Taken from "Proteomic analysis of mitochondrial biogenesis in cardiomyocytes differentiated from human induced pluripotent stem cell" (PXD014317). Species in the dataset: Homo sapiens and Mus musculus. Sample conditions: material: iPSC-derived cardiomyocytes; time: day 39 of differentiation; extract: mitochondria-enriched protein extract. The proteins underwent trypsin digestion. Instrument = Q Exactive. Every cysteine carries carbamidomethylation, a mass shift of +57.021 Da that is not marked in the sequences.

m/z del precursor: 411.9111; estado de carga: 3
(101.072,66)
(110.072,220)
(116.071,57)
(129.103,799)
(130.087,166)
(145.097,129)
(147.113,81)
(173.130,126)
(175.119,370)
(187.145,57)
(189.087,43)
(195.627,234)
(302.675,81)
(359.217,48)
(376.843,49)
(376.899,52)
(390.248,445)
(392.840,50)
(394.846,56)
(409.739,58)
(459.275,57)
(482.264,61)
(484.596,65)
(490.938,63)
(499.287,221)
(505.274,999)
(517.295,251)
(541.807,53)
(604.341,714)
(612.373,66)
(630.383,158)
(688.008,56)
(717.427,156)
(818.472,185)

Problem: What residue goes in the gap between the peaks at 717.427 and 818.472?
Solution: The spacing of 101.045 matches threonine (T), whose residue mass is 101.048.

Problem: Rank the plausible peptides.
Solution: KSTVTIVDSKR [99%]

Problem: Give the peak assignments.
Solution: y1 at 175.119, y3 at 390.248, y3++ at 195.627, y4 at 505.274, y5 at 604.341, y5++ at 302.675, y6 at 717.427, y6++ at 359.217, y7 at 818.472, y7++ at 409.739, y8++ at 459.275, b5 at 517.295, b6 at 630.383, b5-H2O at 499.287, b6-H2O at 612.373, int ST at 189.087

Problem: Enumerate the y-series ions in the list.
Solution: y1, y3, y4, y5, y6, y7 and y8.

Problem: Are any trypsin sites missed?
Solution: Cleavage was missed after K1 and K10, for a total of 2.

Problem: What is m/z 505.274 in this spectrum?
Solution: mz=505.274; ion=y4; description=the last 4 residues (DSKR), charge 1+

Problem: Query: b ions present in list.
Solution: b5 and b6.